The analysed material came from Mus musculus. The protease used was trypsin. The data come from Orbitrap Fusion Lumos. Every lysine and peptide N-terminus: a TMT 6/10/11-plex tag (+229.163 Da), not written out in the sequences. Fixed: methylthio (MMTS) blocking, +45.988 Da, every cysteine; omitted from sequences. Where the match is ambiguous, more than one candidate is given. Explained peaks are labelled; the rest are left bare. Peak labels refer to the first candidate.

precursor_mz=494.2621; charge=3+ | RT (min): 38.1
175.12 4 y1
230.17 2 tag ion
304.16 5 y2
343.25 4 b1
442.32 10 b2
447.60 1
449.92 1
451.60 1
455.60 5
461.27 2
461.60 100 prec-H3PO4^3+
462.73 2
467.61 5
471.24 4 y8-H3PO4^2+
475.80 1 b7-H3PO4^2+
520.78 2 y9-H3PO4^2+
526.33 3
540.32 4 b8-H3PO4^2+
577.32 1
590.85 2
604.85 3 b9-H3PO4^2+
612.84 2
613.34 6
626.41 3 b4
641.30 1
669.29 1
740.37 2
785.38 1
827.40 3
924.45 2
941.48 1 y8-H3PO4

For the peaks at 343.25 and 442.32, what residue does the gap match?
Spacing 99.07 -> valine (V), residue mass 99.07.

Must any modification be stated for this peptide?
Yes. To be listed: phosphorylation on S6.

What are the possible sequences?
LVPSVS[Phospho]REER
Chance of being right: 0.95

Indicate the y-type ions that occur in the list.
y1 and y2.

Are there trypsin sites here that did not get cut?
After R7; 1 in total.

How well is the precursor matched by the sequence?
Against the calculated m/z of 494.2623, the error is -0.3 ppm.